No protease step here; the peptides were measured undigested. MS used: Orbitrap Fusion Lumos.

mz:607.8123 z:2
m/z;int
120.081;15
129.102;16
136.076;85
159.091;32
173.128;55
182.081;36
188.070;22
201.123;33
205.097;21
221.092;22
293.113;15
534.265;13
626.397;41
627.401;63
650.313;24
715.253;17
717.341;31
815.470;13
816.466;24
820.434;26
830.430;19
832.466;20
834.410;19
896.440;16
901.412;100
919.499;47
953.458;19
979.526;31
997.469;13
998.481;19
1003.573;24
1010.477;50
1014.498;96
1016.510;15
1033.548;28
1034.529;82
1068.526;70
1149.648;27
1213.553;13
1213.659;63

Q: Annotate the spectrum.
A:
m/z 182.081: y1 +Y
m/z 901.412: y7
m/z 1014.498: y8 +I
m/z 201.123: b2 +SL
m/z 832.466: b7
m/z 919.499: b8 +S
m/z 1033.548: b9 +N
m/z 997.469: y8-NH3
m/z 1016.510: b9-NH3
m/z 173.128: a2
m/z 120.081: imm F
m/z 136.076: imm Y

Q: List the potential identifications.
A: SLITRNFSNY (near certain, 99%)